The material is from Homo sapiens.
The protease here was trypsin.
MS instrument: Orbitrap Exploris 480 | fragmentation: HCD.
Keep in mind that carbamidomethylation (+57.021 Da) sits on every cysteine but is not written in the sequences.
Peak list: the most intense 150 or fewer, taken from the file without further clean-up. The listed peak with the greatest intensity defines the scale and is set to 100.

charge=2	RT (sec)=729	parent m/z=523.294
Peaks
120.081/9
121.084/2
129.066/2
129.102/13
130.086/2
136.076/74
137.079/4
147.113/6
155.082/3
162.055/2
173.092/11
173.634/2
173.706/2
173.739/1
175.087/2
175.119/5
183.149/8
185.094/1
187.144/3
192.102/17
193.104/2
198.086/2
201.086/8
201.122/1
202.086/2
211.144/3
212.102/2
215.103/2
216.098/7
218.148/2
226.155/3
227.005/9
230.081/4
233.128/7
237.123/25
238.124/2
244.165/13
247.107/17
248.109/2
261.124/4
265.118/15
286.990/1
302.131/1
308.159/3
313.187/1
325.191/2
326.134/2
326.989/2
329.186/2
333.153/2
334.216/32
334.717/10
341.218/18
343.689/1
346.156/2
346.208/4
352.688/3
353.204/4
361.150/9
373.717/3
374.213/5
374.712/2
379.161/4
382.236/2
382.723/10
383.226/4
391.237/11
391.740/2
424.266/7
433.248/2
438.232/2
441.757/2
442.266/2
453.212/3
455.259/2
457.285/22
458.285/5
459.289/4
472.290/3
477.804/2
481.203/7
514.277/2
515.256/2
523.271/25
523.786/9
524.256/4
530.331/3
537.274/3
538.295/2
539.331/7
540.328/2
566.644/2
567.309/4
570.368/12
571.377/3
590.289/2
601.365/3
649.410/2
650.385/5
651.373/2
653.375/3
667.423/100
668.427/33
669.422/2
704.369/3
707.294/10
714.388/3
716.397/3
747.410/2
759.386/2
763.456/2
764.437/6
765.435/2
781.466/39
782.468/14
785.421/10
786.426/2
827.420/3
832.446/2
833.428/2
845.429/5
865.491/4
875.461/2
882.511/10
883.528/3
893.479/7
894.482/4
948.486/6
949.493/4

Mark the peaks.
147.113 y1 +K, 244.165 y2 +P, 457.285 y4 +GR, 570.368 y5 +I, 667.423 y6 +P, 334.216 y6^2, 781.466 y7 +N, 391.237 y7^2, 882.511 y8 +T, 441.757 y8^2, 265.118 b2 +YT, 379.161 b3 +N, 129.102 y1-H2O, 130.086 y1-NH3, 226.155 y2-H2O, 764.437 y7-NH3, 382.723 y7-NH3^2, 865.491 y8-NH3, 433.248 y8-NH3^2, 247.107 b2-H2O, 361.150 b3-H2O, 237.123 a2, 183.149 int(PI-CO), 198.086 int(TN-H2O), 211.144 int(PI), 212.102 int(NP), 216.098 int(TN), 424.266 int(PIGR), 136.076 Imm-Y, 137.079 Imm-Y 13C, 238.124 a2 13C, 248.109 b2-H2O 13C, 334.717 y6^2 13C, 383.226 y7-NH3^2 13C, 391.740 y7^2 13C, 458.285 y4 13C, 668.427 y6 13C, 765.435 y7-NH3 13C, 782.468 y7 13C

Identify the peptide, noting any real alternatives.
* YTNPIGRPK	very strong, 99%